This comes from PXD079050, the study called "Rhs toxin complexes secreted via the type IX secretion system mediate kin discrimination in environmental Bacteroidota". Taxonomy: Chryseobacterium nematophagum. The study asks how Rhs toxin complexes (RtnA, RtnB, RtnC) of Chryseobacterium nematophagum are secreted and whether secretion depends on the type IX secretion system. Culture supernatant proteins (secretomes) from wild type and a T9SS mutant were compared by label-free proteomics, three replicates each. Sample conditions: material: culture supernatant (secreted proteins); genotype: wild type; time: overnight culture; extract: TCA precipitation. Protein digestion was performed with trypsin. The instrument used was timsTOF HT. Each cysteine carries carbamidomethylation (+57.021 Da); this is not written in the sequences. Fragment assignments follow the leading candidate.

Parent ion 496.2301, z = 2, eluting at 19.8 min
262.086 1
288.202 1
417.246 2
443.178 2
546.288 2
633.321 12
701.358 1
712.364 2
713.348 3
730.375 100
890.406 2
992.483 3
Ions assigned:
* 262.086 = b(2)
* 288.202 = y(2)
* 417.246 = y(3)
* 443.178 = internal PSEE
* 546.288 = y(4)
* 633.321 = y(5)
* 712.364 = y(6)-H2O
* 713.348 = y(6)-NH3
* 730.375 = y(6)
* 890.406 = y(7)
Likeliest peptide: TCPSEELR
ID confidence: 99%
Competing matches: none
Mods: only the fixed ones | Elemental formula: C39H66N12O16S | Calculated mass: 990.4440 Da | Share of listed intensity explained: 97% | Backbone bonds with an ion: 6 of 7